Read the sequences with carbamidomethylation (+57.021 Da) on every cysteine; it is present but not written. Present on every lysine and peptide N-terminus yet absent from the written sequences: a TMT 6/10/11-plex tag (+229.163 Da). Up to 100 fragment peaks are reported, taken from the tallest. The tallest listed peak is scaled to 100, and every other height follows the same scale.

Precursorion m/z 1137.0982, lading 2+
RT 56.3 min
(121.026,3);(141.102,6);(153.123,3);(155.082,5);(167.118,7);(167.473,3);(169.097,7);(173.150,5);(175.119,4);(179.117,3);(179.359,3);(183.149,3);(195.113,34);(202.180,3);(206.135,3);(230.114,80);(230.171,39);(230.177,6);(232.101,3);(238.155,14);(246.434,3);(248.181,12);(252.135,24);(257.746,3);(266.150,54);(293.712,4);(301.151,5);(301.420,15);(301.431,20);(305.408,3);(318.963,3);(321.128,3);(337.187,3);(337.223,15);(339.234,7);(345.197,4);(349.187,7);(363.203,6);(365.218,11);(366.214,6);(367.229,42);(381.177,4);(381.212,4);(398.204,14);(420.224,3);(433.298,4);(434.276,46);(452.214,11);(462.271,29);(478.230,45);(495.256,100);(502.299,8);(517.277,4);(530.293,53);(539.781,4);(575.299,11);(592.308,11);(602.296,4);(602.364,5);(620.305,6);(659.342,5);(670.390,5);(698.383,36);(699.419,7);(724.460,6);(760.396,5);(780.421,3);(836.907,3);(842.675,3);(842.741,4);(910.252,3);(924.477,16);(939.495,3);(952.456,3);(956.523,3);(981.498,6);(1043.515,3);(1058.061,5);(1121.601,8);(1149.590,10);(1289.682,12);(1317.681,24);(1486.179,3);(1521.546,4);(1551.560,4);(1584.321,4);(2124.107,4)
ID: HYPAPEGPAPAPPGPLPPAPN (almost certain, 99%)
Explained intensity: 71%
Cleavages seen: 11 of 20
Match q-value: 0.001
Source protein: IQ motif and SEC7 domain-containing protein 2 (Iqsec2, Q5DU25)
Protein positions: 637-657
Fragment annotation: 141.102 = int. PA-CO, 155.082 = int. GP, 167.118 = int. PP-CO, 169.097 = int. PA, 195.113 = int. PP, 230.114 = y2, 230.171 = tag ion, 252.135 = int. PPG, 266.150 = int. PAP, 301.151 = y3, 337.187 = int. PAPA, 339.234 = a1, 349.187 = int. PPGP, 363.203 = int. PAPP, 365.218 = int. PGPL, 367.229 = b1, 381.177 = y4-NH3, 398.204 = y4, 420.224 = int. PAPPG, 452.214 = int. PAPEG, 462.271 = int. PPGPL, 478.230 = y5-NH3, 495.256 = y5, 502.299 = a2, 517.277 = int. PAPPGP, 530.293 = b2, 659.342 = b11++, 670.390 = a4, 698.383 = b4, 924.477 = b6, 939.495 = y10-NH3, 956.523 = y10, 981.498 = b7, 1121.601 = a9, 1149.590 = b9, 1289.682 = a11, 1317.681 = b11

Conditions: Species sampled: Mus musculus. Conditions of this sample: run type: fraction series; material: hippocampus; time: 12 months of age; extract: RIPA-insoluble fraction (8 M urea, 2% SDS); tmt mix: wild type and N40K transgenic; fraction: 34. enzyme=trypsin. Spectra from Q Exactive HF, fragmentation method HCD.